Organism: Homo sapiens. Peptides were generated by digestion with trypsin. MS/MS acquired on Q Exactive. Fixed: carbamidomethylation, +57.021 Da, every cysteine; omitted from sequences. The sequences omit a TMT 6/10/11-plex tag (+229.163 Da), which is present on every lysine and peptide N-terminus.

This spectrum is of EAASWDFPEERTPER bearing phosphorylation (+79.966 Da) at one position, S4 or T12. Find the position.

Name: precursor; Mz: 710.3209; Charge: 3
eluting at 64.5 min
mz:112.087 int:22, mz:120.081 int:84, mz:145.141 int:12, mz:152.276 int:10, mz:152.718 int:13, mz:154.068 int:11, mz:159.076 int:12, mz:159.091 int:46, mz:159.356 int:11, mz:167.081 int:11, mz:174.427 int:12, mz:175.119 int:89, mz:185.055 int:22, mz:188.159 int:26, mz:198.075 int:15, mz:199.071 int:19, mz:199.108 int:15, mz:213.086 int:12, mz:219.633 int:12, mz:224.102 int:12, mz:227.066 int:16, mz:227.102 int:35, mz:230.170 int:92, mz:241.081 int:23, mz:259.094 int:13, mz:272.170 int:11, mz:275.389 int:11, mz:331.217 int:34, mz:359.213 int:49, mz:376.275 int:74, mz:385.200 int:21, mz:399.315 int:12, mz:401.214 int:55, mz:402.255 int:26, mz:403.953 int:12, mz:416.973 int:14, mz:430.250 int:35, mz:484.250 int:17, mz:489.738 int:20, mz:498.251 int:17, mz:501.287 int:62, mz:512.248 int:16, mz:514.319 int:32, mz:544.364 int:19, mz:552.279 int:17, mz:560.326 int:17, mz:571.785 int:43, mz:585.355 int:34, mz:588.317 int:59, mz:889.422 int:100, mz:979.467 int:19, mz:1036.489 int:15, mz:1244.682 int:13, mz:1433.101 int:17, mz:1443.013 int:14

Assigned site T12: EAASWDFPEERT[Phospho]PER. Fits T12, not S4: b4 at 588.317, b6 at 889.422 and b7 at 1036.489.

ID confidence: secure
Annotation:
  112.087 immonium R-NH3
  120.081 immonium F
  159.076 AS internal
  159.091 immonium W
  175.119 y1
  199.108 PE-CO internal
  227.102 PE internal
  230.170 tag ion
  241.081 EE-H2O internal
  259.094 EE internal
  331.217 a1
  359.213 b1
  385.200 y6-H3PO4++
  401.214 y3
  402.255 a2
  430.250 b2
  484.250 y4-H3PO4
  498.251 y8-H3PO4++
  501.287 b3
  512.248 PEER internal
  560.326 a4
  571.785 y9-H3PO4++
  588.317 b4
  889.422 b6
  1036.489 b7